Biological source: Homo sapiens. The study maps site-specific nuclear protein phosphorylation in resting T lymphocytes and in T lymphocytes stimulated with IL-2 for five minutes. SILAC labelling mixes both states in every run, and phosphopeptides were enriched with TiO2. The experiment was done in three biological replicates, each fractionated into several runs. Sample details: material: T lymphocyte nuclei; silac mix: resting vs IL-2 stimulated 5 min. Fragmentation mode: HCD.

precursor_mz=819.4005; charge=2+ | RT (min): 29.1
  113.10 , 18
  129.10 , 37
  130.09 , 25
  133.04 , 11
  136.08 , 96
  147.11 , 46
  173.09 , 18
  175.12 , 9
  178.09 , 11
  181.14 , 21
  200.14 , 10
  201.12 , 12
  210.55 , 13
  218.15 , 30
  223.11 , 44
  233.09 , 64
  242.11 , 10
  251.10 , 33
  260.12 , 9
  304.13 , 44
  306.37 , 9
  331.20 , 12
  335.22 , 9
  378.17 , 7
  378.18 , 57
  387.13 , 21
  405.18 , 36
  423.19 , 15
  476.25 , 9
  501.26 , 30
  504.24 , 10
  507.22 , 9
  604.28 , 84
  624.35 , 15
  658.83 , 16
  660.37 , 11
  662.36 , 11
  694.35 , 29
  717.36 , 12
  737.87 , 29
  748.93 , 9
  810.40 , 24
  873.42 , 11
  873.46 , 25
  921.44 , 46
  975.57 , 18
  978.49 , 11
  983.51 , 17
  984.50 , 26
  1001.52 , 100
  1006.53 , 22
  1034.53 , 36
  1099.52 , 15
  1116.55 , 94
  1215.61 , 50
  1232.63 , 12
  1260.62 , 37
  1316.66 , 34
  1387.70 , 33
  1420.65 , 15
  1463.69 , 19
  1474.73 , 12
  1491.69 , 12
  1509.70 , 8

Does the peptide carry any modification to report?
Yes, the peptide is modified: carbamidomethylation on C12.

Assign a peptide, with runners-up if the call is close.
YSATVDQRLPEC[Carbamidomethyl]AK, almost certain

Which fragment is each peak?
129.10 = y1-H2O, 130.09 = y1-NH3, 133.04 = imm. C(cam), 136.08 = imm. Y, 147.11 = y1, 173.09 = internal-AT, 200.14 = y2-H2O, 201.12 = y2-NH3, 218.15 = y2, 223.11 = a2, 233.09 = b2-H2O, 242.11 = internal-SAT-H2O, 251.10 = b2, 260.12 = internal-SAT, 304.13 = b3-H2O, 378.18 = y3, 387.13 = internal-PEC[Carbamidomethyl], 405.18 = b4-H2O, 423.19 = b4, 501.26 = y8 2+, 504.24 = b5-H2O, 507.22 = y4, 604.28 = y5, 658.83 = y11 2+, 694.35 = y12 2+, 717.36 = y6, 737.87 = y13 2+, 810.40 = parent-H2O 2+, 873.46 = y7, 921.44 = b8, 983.51 = y8-H2O, 984.50 = y8-NH3, 1001.52 = y8, 1006.53 = a9, 1034.53 = b9, 1099.52 = y9-NH3, 1116.55 = y9, 1215.61 = y10, 1232.63 = a11, 1260.62 = b11, 1316.66 = y11, 1387.70 = y12, 1420.65 = b12, 1463.69 = a13, 1474.73 = y13, 1491.69 = b13

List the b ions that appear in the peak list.
b2, b4, b8, b9, b11, b12 and b13.

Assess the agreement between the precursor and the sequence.
The calculated m/z is 819.4012, so the error is -0.9 ppm.

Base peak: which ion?
Ion y8 is the peak at m/z 1001.52: the last 8 residues (QRLPECAK), charge 1+.